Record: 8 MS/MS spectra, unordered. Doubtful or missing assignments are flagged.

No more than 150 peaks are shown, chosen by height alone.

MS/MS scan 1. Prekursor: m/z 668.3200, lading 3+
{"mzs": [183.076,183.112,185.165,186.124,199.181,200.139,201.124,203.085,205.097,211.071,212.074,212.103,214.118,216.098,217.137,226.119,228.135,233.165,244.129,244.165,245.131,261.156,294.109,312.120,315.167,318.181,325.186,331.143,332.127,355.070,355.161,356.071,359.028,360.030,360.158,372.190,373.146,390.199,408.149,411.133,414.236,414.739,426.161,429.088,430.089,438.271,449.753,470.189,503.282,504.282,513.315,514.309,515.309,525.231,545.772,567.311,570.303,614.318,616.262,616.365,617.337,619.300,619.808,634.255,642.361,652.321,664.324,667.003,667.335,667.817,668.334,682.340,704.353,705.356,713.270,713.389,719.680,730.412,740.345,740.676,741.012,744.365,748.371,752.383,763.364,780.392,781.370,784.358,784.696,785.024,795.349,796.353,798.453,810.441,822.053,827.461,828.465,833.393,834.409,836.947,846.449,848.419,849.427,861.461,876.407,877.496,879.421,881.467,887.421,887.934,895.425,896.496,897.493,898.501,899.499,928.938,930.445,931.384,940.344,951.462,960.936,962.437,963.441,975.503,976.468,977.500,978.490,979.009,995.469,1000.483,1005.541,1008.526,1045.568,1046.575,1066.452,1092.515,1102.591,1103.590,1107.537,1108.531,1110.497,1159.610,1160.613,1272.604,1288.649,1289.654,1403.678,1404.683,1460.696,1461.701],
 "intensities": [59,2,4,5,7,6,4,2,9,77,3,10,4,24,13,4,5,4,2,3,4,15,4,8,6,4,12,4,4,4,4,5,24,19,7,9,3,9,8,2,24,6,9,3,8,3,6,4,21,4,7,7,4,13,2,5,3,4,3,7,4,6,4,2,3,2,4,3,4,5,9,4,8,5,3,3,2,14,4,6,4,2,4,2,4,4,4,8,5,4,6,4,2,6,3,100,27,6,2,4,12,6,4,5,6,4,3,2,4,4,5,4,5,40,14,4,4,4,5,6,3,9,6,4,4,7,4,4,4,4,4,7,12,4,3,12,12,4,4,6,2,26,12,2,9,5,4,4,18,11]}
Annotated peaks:
261.156: y2
390.199: y3
503.282: y4
616.365: y5
730.412: y6
827.461: y7
414.236: y7²⁺
898.501: y8
449.753: y8²⁺
1045.568: y9
1102.591: y10
1159.610: y11
1288.649: y12
1403.678: y13
1460.696: y14
780.392: y15²⁺
887.934: y17²⁺
244.129: y2-NH3
372.190: y3-H2O
713.389: y6-NH3
810.441: y7-NH3
881.467: y8-NH3
879.421: y17-NH3²⁺
211.071: b2-H2O
312.120: b3-H2O
426.161: b4-H2O
525.231: b5-H2O
186.124: internal NV-CO
200.139: internal NI-CO
205.097: internal GF
212.103: internal PN
214.118: internal NV
216.098: internal TN
228.135: internal NI
315.167: internal TNV
325.186: internal PNI
438.271: internal PNIL
567.311: internal PNILE
212.074: b2-H2O 13C
414.739: y7²⁺ 13C
504.282: y4 13C
828.465: y7 13C
899.499: y8 13C
1046.575: y9 13C
1103.590: y10 13C
1160.613: y11 13C
1289.654: y12 13C
1404.683: y13 13C
1461.701: y14 13C
Proposed peptide: (ac)-DATNVGDEGGFAPNILENK
Certainty: very strong

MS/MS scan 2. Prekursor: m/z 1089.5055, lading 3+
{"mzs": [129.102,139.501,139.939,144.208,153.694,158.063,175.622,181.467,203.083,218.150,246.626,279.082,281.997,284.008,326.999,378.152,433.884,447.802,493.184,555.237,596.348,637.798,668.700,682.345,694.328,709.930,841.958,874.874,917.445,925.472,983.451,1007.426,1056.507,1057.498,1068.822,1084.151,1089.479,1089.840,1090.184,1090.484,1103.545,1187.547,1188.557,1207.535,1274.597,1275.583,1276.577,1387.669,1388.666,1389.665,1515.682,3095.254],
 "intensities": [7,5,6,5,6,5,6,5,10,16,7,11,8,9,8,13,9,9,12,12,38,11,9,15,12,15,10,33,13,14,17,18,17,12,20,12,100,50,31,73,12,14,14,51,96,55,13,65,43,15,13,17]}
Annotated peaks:
218.150: y2
596.348: y5
925.472: y8
1056.507: y9
1187.547: y10
1274.597: y11
637.798: y11²⁺
1387.669: y12
694.328: y12²⁺
279.082: b2
378.152: b3
493.184: b4
1007.426: b9
1207.535: b11
129.102: y1-H2O
874.874: b17-H2O²⁺
1188.557: y10 13C
1388.666: y12 13C
1389.665: y12 13C2
Proposed peptide: M(ox)MVDKDGDVTVTNDGATILSMMDVDHQIAK
Certainty: moderate
Alternative assignments: MM(ox)VDKDGDVTVTNDGATILSMMDVDHQIAK, very weak
Same sequence; the site is what is uncertain.

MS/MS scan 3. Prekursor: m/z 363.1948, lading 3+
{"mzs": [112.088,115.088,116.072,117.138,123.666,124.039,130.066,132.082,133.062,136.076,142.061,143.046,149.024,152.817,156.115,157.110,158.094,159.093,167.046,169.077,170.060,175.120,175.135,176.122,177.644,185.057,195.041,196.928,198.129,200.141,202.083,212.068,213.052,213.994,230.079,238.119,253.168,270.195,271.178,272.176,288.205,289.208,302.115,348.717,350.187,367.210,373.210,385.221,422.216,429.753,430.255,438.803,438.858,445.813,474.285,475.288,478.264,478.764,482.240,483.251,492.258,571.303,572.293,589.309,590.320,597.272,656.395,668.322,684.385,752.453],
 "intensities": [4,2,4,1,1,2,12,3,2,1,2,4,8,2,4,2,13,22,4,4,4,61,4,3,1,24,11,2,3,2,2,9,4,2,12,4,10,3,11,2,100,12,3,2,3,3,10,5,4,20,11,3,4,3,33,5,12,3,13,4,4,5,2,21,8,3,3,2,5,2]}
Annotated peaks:
175.120: y1
288.205: y2
474.285: y3
589.309: y4
373.210: y5²⁺
429.753: y6²⁺
230.079: b2
157.110: y1-H2O
158.094: y1-NH3
270.195: y2-H2O
271.178: y2-NH3
571.303: y4-H2O
478.264: y7-NH3²⁺
212.068: b2-H2O
213.052: b2-NH3
482.240: b4-NH3
597.272: b5-NH3
202.083: a2
302.115: internal DW
385.221: internal LRD
112.088: R-NH3 immonium
159.093: W immonium
176.122: y1 13C
289.208: y2 13C
430.255: y6²⁺ 13C
475.288: y3 13C
478.764: y7-NH3²⁺ 13C
Proposed peptide: N(deam)NLRDWLR
Certainty: moderate
Alternative assignments: NN(deam)LRDWLR, very weak
Same sequence; the site is what is uncertain.

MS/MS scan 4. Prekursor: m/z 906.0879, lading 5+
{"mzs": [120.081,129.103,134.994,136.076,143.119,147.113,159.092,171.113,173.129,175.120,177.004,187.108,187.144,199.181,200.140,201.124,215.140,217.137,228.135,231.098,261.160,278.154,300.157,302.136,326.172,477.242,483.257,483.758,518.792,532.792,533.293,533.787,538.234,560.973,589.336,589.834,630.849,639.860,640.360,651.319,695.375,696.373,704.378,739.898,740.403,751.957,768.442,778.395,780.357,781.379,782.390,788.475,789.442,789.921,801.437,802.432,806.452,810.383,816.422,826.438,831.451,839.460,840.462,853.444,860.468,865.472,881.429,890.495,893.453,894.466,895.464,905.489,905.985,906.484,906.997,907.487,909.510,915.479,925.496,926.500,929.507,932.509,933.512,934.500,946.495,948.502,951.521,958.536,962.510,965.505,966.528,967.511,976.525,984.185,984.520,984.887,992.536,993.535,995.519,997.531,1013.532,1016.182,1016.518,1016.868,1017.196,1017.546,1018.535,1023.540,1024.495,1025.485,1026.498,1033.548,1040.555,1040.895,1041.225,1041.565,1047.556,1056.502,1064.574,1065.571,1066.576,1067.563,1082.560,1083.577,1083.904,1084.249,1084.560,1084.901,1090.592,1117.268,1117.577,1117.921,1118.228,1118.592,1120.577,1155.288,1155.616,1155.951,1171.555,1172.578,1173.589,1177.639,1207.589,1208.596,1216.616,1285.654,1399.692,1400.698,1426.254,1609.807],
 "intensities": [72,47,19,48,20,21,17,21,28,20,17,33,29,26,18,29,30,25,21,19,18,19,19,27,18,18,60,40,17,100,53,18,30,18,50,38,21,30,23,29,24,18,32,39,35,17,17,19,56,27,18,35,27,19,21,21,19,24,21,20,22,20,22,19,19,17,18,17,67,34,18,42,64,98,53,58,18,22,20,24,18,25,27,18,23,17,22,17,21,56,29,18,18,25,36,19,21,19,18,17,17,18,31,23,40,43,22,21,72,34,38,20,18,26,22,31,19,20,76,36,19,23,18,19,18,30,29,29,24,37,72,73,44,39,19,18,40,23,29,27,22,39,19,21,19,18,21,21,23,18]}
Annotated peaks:
147.113: y1
278.154: y2
538.234: y4
651.319: y5
780.357: y6
893.453: y7
1024.495: y8
1171.555: y9
1399.692: y11
1609.807: y13
1016.868: y26³⁺
1040.555: y27³⁺
1083.577: y28³⁺
1117.268: y29³⁺
965.505: b9
483.257: b9²⁺
1064.574: b10
532.792: b10²⁺
1177.639: b11
589.336: b11²⁺
639.860: b12²⁺
704.378: b13²⁺
739.898: b14²⁺
789.442: b15²⁺
806.452: b23³⁺
129.103: y1-H2O
1047.556: b10-NH3
630.849: b12-H2O²⁺
695.375: b13-H2O²⁺
300.157: internal LAD
302.136: internal TEA
326.172: internal PID
120.081: F immonium
483.758: b9²⁺ 13C
533.293: b10²⁺ 13C
589.834: b11²⁺ 13C
640.360: b12²⁺ 13C
740.403: b14²⁺ 13C
1017.196: y26³⁺ 13C
1040.895: y27³⁺ 13C
1041.225: y27³⁺ 13C2
1041.565: y27³⁺ 13C3
1065.571: b10 13C
1066.576: b10 13C2
1083.904: y28³⁺ 13C
1400.698: y11 13C
Proposed peptide: TKVHAELADVLTEAVVDSILAIKKQDEPIDLFMIEIMEMK
Certainty: strong

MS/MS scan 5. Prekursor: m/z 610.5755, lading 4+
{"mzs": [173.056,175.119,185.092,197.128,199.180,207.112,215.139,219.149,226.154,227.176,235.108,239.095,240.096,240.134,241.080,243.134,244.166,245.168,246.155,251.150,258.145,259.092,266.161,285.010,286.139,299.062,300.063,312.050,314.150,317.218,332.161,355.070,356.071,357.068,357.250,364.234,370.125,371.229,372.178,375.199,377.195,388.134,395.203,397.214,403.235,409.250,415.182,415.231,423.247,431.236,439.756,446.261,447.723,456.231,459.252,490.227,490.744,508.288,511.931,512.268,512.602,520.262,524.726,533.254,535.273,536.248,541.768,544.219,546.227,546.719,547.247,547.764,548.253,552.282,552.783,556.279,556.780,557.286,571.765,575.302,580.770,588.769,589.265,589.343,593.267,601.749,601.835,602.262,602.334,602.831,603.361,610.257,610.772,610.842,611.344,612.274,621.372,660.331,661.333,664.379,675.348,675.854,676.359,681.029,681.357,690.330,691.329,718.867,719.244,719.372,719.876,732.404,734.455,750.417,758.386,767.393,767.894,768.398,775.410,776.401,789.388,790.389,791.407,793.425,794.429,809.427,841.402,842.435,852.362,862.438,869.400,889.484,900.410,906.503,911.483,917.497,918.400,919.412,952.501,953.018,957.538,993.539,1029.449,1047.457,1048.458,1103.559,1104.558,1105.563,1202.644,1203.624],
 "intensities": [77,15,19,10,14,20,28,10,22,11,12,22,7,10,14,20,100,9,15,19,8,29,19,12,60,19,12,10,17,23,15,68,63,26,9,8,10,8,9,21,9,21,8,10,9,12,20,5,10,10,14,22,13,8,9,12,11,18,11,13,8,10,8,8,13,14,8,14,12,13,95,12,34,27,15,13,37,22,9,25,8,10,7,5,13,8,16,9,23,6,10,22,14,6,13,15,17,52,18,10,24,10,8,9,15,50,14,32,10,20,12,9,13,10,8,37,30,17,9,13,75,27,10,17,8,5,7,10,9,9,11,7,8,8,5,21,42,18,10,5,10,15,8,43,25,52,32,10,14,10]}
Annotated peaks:
317.218: y3
446.261: y4
575.302: y5
690.330: y6
395.203: y7²⁺
917.497: y8
459.252: y8²⁺
1103.559: y10
552.282: y10²⁺
675.348: y12²⁺
718.867: y13²⁺
767.393: y14²⁺
511.931: y14³⁺
952.501: y17²⁺
681.029: y18³⁺
173.056: b1
286.139: b2
664.379: b5
793.425: b6
397.214: b6²⁺
906.503: b7
758.386: y14-H2O²⁺
775.410: b6-H2O
776.401: b6-NH3
889.484: b7-NH3
258.145: a2
371.229: a3
314.150: internal PSF-H2O
332.161: internal PSF
364.234: internal LLH
508.288: internal LHKE
512.268: y14³⁺ 13C
512.602: y14³⁺ 13C2
552.783: y10²⁺ 13C
675.854: y12²⁺ 13C
676.359: y12²⁺ 13C2
691.329: y6 13C
719.372: y13²⁺ 13C
719.876: y13²⁺ 13C2
767.894: y14²⁺ 13C
768.398: y14²⁺ 13C2
794.429: b6 13C
1104.558: y10 13C
1105.563: y10 13C2
Proposed peptide: (carb)-ELLHKELPSFVGEKVDEEGLK
Certainty: very strong

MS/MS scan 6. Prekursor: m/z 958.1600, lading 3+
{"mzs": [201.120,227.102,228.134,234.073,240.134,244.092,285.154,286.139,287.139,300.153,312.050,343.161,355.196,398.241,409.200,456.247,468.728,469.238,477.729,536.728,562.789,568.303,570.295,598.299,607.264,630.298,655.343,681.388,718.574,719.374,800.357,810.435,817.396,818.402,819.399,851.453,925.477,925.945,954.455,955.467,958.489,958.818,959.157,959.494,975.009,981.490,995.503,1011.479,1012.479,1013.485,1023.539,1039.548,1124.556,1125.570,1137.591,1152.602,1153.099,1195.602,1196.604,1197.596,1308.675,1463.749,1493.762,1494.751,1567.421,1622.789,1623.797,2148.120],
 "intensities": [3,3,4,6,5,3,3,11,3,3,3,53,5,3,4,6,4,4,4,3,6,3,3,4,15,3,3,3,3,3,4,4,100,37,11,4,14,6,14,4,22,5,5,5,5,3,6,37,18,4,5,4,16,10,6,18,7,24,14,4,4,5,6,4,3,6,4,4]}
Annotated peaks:
607.264: y6
817.396: y8
409.200: y8²⁺
954.455: y9
477.729: y9²⁺
1011.479: y10
1124.556: y11
562.789: y11²⁺
1195.602: y12
598.299: y12²⁺
1308.675: y13
1622.789: y17
925.477: y19²⁺
975.009: y20²⁺
286.139: b2
343.161: b3
456.247: b4
570.295: b5
1023.539: b9
1137.591: b10
1493.762: b14
800.357: y8-NH3
468.728: y9-H2O²⁺
227.102: internal PE
228.134: internal LN
244.092: internal EGG
285.154: internal GLN
300.153: internal IEG
355.196: internal PEK
398.241: internal LGLN
469.238: internal NPEK
287.139: b2 13C
818.402: y8 13C
819.399: y8 13C2
955.467: y9 13C
1012.479: y10 13C
1013.485: y10 13C2
1196.604: y12 13C
1623.797: y17 13C
Proposed peptide: (carb)-ELGLNPEKVNIEGGAIALGHPLGASGC(cam)R
Certainty: very strong

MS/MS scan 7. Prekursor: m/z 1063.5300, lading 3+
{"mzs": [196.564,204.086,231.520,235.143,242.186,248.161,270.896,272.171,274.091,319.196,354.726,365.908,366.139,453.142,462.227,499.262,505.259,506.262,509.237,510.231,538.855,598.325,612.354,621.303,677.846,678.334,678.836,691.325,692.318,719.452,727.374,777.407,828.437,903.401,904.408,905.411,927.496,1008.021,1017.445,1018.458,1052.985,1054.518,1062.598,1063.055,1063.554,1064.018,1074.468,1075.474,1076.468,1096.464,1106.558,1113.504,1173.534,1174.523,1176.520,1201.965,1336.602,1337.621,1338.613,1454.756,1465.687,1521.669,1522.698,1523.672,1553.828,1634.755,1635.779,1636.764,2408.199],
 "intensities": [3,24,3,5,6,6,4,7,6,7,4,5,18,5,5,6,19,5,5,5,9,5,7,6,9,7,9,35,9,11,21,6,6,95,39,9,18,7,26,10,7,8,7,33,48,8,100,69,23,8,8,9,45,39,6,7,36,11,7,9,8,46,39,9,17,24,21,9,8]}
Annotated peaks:
248.161: y2
319.196: y3
505.259: y5
691.325: y7
903.401: y9
1017.445: y10
1074.468: y11
1173.534: y12
1336.602: y13
1521.669: y15
1634.755: y16
242.186: internal LK
506.262: y5 13C
904.408: y9 13C
905.411: y9 13C2
1075.474: y11 13C
1076.468: y11 13C2
Proposed peptide: VLKC(cam)ISEVQANNVVLGQYVGNPDGEGEATK
Certainty: strong

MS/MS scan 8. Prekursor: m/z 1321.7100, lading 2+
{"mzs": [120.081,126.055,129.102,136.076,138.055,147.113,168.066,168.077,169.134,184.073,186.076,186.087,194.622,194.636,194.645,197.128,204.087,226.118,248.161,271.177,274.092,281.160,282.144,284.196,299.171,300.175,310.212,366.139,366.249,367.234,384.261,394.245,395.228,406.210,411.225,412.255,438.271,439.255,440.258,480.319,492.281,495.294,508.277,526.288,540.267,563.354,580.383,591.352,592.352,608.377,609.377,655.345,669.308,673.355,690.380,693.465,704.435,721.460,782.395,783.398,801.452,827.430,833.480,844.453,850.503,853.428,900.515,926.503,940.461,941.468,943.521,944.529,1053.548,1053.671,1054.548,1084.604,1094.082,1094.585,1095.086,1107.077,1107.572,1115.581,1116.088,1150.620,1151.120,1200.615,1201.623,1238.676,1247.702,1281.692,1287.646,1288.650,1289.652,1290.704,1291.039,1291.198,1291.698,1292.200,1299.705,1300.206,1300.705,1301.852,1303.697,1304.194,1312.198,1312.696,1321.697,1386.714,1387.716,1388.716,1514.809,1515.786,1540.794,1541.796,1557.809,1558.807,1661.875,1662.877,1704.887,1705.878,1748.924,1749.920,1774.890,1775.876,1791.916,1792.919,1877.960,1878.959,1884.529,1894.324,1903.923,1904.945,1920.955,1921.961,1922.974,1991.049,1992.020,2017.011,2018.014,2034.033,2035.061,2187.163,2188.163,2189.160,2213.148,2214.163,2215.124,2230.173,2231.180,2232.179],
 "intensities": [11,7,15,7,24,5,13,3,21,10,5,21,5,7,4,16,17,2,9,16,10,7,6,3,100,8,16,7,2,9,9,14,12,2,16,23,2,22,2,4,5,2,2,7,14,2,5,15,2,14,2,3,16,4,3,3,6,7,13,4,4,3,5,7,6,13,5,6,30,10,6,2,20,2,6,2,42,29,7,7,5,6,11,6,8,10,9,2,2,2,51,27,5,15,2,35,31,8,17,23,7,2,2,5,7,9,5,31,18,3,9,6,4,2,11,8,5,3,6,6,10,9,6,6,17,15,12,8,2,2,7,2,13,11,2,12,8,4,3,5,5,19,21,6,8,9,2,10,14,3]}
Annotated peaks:
147.113: y1
248.161: y2
411.225: y3
540.267: y4
669.308: y5
782.395: y6
853.428: y7
940.461: y8
1053.548: y9
1200.615: y10
1287.646: y11
1386.714: y12
1557.809: y13
1704.887: y14
1791.916: y15
1920.955: y16
2034.033: y17
2230.173: y19
1115.581: y19²⁺
129.102: y1-H2O
1540.794: y13-NH3
1774.890: y15-NH3
1903.923: y16-NH3
2017.011: y17-NH3
2213.148: y19-NH3
1107.077: y19-NH3²⁺
282.144: b3-H2O
395.228: b4-H2O
492.281: b5-H2O
591.352: b6-H2O
704.435: b7-H2O
833.480: b8-H2O
1238.676: b11-H2O
1321.697: precursor²⁺
284.196: internal GLL
310.212: internal LPV
406.210: internal SFK(carb)
439.255: internal PVLE
526.288: internal PVLES
673.355: internal PVLESF
120.081: F immonium
136.076: Y immonium
440.258: internal PVLE 13C
592.352: b6-H2O 13C
783.398: y6 13C
941.468: y8 13C
1054.548: y9 13C
1107.572: y19-NH3²⁺ 13C
1116.088: y19²⁺ 13C
1201.623: y10 13C
1288.650: y11 13C
1289.652: y11 13C2
1387.716: y12 13C
1388.716: y12 13C2
1541.796: y13-NH3 13C
1558.807: y13 13C
1705.878: y14 13C
1792.919: y15 13C
1921.961: y16 13C
1922.974: y16 13C2
2018.014: y17-NH3 13C
2214.163: y19-NH3 13C
2231.180: y19 13C
2232.179: y19 13C2
Proposed peptide: Q(deam)GLLPVLESFK(carb)VSFLSALEEYTK
Certainty: strong

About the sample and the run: Biological source: Homo sapiens. The enzyme used for digestion was trypsin. Ions fragmented via HCD.